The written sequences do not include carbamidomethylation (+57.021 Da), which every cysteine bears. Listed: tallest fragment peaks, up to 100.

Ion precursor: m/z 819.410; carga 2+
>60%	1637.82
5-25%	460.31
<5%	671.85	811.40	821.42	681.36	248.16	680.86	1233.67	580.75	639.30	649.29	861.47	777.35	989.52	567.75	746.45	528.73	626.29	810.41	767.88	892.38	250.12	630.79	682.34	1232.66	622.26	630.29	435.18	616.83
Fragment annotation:
248.16 y2 +TK
460.31 y4 +VI
746.45 y7 +GQT
861.47 y8 +D
989.52 y9 +Q
1232.66 y11 +KD
616.83 y11(2+)
680.86 y12(2+) +Q
649.29 b5
777.35 b6 +Q
892.38 b7 +D
639.30 b11(2+)
671.85 y12-H2O(2+)
580.75 b10-H2O(2+)
630.29 b11-H2O(2+)
630.79 b11-NH3(2+)
250.12 a2
810.41 precursor-H2O(2+)
1637.82 precursor
681.36 y12(2+) iso1
Interpretation: NYQKDQDGQTVITK - 0.99
PTMs: none; Formula: C69H112N20O26; Theoretical neutral mass: 1636.8057 Da; Explained intensity: 89%; Backbone bonds with an ion: 8 of 13; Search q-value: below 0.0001; Order taken from the database: N1-Y2, K4-D5, G8-T10, T13-K14

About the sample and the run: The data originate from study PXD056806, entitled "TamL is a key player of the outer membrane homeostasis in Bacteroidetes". Sample from Flavobacterium johnsoniae. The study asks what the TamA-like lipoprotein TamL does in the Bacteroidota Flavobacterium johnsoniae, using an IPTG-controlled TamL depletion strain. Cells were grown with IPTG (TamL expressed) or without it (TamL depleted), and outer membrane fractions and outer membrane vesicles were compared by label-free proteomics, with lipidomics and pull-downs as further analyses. Conditions of this sample: medium: CYE medium. The enzyme used for digestion was trypsin. MS instrument: timsTOF Pro.